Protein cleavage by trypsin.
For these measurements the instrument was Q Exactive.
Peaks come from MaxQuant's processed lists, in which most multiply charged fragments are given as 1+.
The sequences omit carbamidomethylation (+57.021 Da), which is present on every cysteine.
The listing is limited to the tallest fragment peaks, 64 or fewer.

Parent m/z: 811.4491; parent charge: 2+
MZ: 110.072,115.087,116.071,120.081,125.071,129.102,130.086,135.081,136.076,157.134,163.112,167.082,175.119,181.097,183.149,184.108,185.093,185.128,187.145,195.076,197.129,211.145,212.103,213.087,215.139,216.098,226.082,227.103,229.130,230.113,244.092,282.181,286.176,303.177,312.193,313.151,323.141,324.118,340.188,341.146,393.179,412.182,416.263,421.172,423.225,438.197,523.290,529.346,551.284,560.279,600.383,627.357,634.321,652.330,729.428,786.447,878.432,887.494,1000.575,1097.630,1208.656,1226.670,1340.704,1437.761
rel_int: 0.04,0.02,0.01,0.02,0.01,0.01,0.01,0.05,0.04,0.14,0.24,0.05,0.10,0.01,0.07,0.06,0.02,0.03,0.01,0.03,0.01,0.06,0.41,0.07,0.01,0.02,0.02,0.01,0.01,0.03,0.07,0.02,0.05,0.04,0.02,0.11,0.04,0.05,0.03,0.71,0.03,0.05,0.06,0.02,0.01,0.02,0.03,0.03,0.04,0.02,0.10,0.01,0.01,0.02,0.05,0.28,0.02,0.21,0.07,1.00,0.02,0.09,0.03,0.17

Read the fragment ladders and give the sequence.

The neutral mass calculated from the precursor m/z 811.4491 and charge 2+ is 1620.884 Da.

Stepping through the y ions from the C-terminus, beginning from water plus a proton (19.018):
y1 175.119: +156.101 = R
y2 303.177: +128.058 = Q
y3 416.263: +113.086 = L/I
y4 529.346: +113.083 = L/I
y5 600.383: +71.037 = A
y6 729.428: +129.045 = E
y7 786.447: +57.019 = G
y8 887.494: +101.047 = T
y9 1000.575: +113.081 = L/I
y10 1097.630: +97.055 = P
y11 1226.670: +129.040 = tentatively E
y12 1340.704: +114.034 = N
y13 1437.761: +97.057 = P
Delta (MH+ - last y): 184.13 = possibly A + L/I (order not shown)

b series, reading in from the N-terminus, initial value a proton (1.007):
b2 185.128: +184.121 = possibly A + L/I (order not shown)
b3 282.181: +97.053 = P

Sequence with mass gaps: {184.121}PN{129.040}PLTGEALLQR. L stands for leucine or isoleucine, which have the same mass.

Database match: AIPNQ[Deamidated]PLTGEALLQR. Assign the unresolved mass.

The gap of 184.121 is AI, calculated 184.121.
The gap of 129.040 is Q[Deamidated], calculated 129.043.
Peptide mass: 1620.884 Da (calculated).

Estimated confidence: 95%
Ion assignments:
* 157.134 = a2
* 175.119 = y1
* 183.149 = internal IP-28
* 184.108 = internal PN-28
* 185.128 = b2
* 187.145 = internal LT-28
* 197.129 = internal LT-18
* 211.145 = internal IP
* 212.103 = internal PN
* 215.139 = internal LT
* 216.098 = internal NQ[Deamidated]-28
* 227.103 = internal Q[Deamidated]P
* 244.092 = internal NQ[Deamidated]
* 282.181 = b3
* 303.177 = y2
* 312.193 = internal PLT
* 340.188 = internal Q[Deamidated]PL
* 341.146 = internal PNQ[Deamidated]
* 416.263 = y3
* 438.197 = internal PNQ[Deamidated]P
* 529.346 = y4
* 551.284 = internal PNQ[Deamidated]PL
* 600.383 = y5
* 652.330 = internal PNQ[Deamidated]PLT
* 729.428 = y6
* 786.447 = y7
* 887.494 = y8
* 1000.575 = y9
* 1097.630 = y10
* 1208.656 = y11-18
* 1226.670 = y11
* 1340.704 = y12
* 1437.761 = y13